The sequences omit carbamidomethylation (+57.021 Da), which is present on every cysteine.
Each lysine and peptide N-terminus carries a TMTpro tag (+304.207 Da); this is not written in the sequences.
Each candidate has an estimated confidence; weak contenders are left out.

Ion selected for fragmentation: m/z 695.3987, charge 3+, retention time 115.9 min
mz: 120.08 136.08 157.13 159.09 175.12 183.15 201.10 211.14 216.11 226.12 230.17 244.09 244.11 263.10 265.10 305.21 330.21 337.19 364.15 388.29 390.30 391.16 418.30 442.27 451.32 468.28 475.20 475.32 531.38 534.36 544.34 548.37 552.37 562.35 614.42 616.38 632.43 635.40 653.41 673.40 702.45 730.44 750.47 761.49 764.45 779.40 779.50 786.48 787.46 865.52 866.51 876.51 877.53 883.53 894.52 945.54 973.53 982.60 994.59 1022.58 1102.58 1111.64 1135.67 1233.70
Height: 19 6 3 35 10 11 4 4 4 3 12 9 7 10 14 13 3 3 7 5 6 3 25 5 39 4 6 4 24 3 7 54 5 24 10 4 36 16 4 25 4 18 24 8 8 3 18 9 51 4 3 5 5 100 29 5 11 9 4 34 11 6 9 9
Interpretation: LGSPAGWEVPIGSLIQR, probability 0.99
Share of listed intensity explained: 47%
Bonds covered: 12 of 16
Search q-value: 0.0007
Protein: Melanotransferrin (Meltf, Q9R0R1)
Protein positions: 480-496
Species: Mus musculus
Observed mass: 2083.174 Da
Cleavage: one end was not made by the enzyme
Order not fixed by the main ion series: P4-A5, S13-Q16
Marked peaks:
imm. W 159.09
y1 175.12
int. PI-CO 183.15
int. PI 211.14
int. GW-CO 216.11
int. PAG 226.12
int. GW 244.11
whole tag 305.21
a1 390.30
b1 418.30
y8^2 442.27
int. PIGSL 468.28
b2 475.32
a3 534.36
b3-H2O 544.34
b3 562.35
y5 616.38
y6 673.40
a5 702.45
b5 730.44
y7 786.48
b6 787.46
y8-H2O 865.52
y8-NH3 866.51
y8 883.53
y9 982.60
b8 1102.58
y10 1111.64

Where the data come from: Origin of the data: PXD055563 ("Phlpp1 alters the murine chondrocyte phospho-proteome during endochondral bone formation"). The sample comes from Mus musculus. Conditions of this sample: material: chondrocytes; extract: total protein (unenriched); fraction: 03. Enzymatic digestion was performed using trypsin. Data acquired on Orbitrap Fusion Lumos.